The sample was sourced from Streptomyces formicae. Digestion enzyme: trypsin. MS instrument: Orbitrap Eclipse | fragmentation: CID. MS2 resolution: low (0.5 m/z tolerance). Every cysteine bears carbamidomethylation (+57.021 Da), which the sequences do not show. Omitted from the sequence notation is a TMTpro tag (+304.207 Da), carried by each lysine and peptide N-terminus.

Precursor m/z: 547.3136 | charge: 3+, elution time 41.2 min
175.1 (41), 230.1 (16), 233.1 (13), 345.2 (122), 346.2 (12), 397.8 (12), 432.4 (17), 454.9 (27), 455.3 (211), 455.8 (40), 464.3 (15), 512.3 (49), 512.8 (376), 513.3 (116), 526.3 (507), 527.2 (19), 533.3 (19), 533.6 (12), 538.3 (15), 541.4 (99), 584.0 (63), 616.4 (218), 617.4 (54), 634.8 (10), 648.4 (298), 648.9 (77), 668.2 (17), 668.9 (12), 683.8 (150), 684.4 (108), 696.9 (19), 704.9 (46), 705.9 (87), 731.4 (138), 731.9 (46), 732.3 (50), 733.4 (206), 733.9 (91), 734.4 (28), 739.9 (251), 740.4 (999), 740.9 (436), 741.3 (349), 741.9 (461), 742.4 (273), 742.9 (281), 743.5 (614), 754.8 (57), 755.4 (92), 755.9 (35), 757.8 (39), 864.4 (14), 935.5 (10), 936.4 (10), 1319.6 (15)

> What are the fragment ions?
175.1 → y1+
345.2 → y3+
616.4 → y6+
731.4 → y7+
455.3 → b3++
512.8 → b4++
584.0 → b6++
648.4 → b7++
683.8 → b8++
733.4 → b9++
541.4 → p-H2O+++
617.4 → y6+ iso1

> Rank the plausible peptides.
GKDDAAEAVR, 0.99

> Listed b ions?
b3, b4, b6, b7, b8 and b9.

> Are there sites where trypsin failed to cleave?
1 (after K2).

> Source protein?
UTP--glucose-1-phosphate uridylyltransferase (KY5_0696c, A0A291Q2M0), residues 85 to 94.